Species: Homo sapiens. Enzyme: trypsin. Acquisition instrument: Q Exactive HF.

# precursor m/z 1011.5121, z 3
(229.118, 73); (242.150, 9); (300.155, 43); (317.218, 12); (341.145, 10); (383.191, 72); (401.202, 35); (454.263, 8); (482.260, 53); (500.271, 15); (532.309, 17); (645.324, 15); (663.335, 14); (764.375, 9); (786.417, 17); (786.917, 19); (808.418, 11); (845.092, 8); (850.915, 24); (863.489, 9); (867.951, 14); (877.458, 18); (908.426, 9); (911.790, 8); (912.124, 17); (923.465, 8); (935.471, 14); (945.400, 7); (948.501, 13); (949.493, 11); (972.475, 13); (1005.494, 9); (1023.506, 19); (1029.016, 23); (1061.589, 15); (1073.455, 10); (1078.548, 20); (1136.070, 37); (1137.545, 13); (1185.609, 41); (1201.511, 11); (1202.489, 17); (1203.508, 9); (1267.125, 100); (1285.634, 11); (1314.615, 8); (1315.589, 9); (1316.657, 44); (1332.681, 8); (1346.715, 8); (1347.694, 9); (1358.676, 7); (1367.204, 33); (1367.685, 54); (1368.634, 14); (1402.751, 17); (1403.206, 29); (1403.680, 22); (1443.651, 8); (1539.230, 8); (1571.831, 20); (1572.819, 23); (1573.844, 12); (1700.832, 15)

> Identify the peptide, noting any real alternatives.
DLATVYVDVLKDSGRDYVSQFEGSALGK
Certainty: near certain, 99%

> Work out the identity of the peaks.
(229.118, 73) b2; (242.150, 9) internal ALG; (300.155, 43) b3; (317.218, 12) y3; (341.145, 10) unknown; (383.191, 72) b4-H2O; (401.202, 35) b4; (454.263, 8) unknown; (482.260, 53) b5-H2O; (500.271, 15) b5; (532.309, 17) y6; (645.324, 15) b6-H2O; (663.335, 14) b6; (764.375, 9) unknown; (786.417, 17) unknown; (786.917, 19) unknown; (808.418, 11) y8; (845.092, 8) unknown; (850.915, 24) y16++; (863.489, 9) unknown; (867.951, 14) unknown; (877.458, 18) unknown; (908.426, 9) y17++; (911.790, 8) y25+++; (912.124, 17) y25+++ isotope; (923.465, 8) unknown; (935.471, 14) y26+++; (945.400, 7) unknown; (948.501, 13) unknown; (949.493, 11) unknown; (972.475, 13) y18++; (1005.494, 9) unknown; (1023.506, 19) y10; (1029.016, 23) y19++; (1061.589, 15) unknown; (1073.455, 10) unknown; (1078.548, 20) y20++; (1136.070, 37) y21++; (1137.545, 13) unknown; (1185.609, 41) y22++; (1201.511, 11) unknown; (1202.489, 17) unknown; (1203.508, 9) unknown; (1267.125, 100) y23++; (1285.634, 11) y12; (1314.615, 8) b24-NH3++; (1315.589, 9) unknown; (1316.657, 44) y24++; (1332.681, 8) unknown; (1346.715, 8) unknown; (1347.694, 9) unknown; (1358.676, 7) b25++; (1367.204, 33) y25++; (1367.685, 54) unknown; (1368.634, 14) unknown; (1402.751, 17) unknown; (1403.206, 29) unknown; (1403.680, 22) unknown; (1443.651, 8) unknown; (1539.230, 8) unknown; (1571.831, 20) unknown; (1572.819, 23) unknown; (1573.844, 12) unknown; (1700.832, 15) y16